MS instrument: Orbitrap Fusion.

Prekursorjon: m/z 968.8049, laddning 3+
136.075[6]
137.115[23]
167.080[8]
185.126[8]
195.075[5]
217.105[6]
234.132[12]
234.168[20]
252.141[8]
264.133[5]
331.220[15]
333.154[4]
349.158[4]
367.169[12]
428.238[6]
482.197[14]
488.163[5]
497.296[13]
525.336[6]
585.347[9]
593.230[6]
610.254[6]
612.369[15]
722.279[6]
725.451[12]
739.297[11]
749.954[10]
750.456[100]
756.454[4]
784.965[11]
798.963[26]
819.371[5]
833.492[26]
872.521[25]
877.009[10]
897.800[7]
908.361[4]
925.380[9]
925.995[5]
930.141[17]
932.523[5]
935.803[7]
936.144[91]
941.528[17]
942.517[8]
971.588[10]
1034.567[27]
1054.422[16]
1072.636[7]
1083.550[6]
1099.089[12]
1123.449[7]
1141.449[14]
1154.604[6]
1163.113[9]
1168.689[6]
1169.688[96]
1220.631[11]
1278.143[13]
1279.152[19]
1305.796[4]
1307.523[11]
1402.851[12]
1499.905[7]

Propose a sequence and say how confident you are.
1. DK[Label:13C(6)15N(2)]DDQEWESPS[Phospho]PPK[Label:13C(6)15N(2)]PTVFISGVIAR[Label:13C(6)15N(4)]	0.99

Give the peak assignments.
| m/z | ion |
|---|---|
| 185.126 | y1 |
| 525.336 | y5 |
| 612.369 | y6 |
| 725.451 | y7 |
| 872.521 | y8 |
| 971.588 | y9 |
| 1072.636 | y10 |
| 1169.688 | y11 |
| 585.347 | y11 2+ |
| 1305.796 | y12 |
| 1402.851 | y13 |
| 1499.905 | y14 |
| 750.456 | y14 2+ |
| 925.995 | y17 2+ |
| 1083.550 | y19 2+ |
| 252.141 | b2 |
| 367.169 | b3 |
| 482.197 | b4 |
| 610.254 | b5 |
| 739.297 | b6 |
| 925.380 | b7 |
| 1054.422 | b8 |
| 1141.449 | b9 |
| 784.965 | y15-H3PO4 2+ |
| 833.492 | y16-H3PO4 2+ |
| 877.009 | y17-H3PO4 2+ |
| 941.528 | y18-H3PO4 2+ |
| 1034.567 | y19-H3PO4 2+ |
| 1099.089 | y20-H3PO4 2+ |
| 1163.113 | y21-H3PO4 2+ |
| 1220.631 | y22-H3PO4 2+ |
| 1278.143 | y23-H3PO4 2+ |
| 234.132 | b2-H2O |
| 349.158 | b3-H2O |
| 593.230 | b5-NH3 |
| 1123.449 | b9-H2O |
| 1307.523 | b11-H3PO4 |
| 819.371 | b14-H3PO4 2+ |
| 936.144 | parent-H3PO4 3+ |
| 234.168 | int PK[Label:13C(6)15N(2)] |
| 331.220 | int PPK[Label:13C(6)15N(2)] |
| 488.163 | int DDQE |

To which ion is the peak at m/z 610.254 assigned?
The peak at m/z 610.254 comes from b5, that is, the first 5 residues (DKDDQ), charge 1+.

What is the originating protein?
Death-associated protein 1 (DAP, P51397), residues 41 to 65.

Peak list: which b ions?
b2, b3, b4, b5, b6, b7, b8 and b9.